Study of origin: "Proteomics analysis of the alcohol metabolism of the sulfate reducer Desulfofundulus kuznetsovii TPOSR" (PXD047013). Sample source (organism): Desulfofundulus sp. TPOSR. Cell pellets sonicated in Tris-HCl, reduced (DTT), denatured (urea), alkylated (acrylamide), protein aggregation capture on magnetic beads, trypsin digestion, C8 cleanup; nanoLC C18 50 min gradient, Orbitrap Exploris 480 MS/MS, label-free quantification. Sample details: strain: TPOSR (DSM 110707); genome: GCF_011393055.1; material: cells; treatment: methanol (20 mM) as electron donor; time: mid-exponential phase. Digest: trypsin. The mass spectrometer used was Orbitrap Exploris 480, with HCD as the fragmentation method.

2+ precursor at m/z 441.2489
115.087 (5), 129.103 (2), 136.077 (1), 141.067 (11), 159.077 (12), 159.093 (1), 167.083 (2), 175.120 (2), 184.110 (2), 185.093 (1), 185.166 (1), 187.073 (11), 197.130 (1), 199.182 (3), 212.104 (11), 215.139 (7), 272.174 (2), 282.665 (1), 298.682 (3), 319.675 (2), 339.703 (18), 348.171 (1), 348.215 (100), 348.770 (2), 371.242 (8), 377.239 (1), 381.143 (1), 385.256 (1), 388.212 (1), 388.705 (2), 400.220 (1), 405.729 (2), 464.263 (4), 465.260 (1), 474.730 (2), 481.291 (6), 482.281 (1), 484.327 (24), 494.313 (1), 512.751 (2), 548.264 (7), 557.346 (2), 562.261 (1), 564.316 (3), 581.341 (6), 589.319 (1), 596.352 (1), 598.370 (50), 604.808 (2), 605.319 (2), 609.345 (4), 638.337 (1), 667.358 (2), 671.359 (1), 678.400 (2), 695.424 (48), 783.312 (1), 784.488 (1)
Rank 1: ADPNLRPV
Estimated confidence: almost certain, 99%
Competing matches: none close
PTMs: none
Bond coverage: 6 of 7
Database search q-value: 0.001
From protein: Small ribosomal subunit protein uS9 (rpsI, A0A1M6GB14)
Location: 90-97
Termini: one end was not made by the enzyme
Residues whose order the peaks leave open: P7-V8
Peak annotations: 159.077 is a2+; 184.110 is int PN-CO; 187.073 is b2+; 197.130 is y2-H2O+; 212.104 is int PN; 215.139 is y2+; 339.703 is y6-NH3++; 348.215 is y6++; 371.242 is y3+; 381.143 is b4-NH3+; 405.729 is y7++; 481.291 is int PNLR; 484.327 is y4+; 581.341 is y5-NH3+; 598.370 is y5+; 667.358 is b6+; 678.400 is y6-NH3+; 695.424 is y6+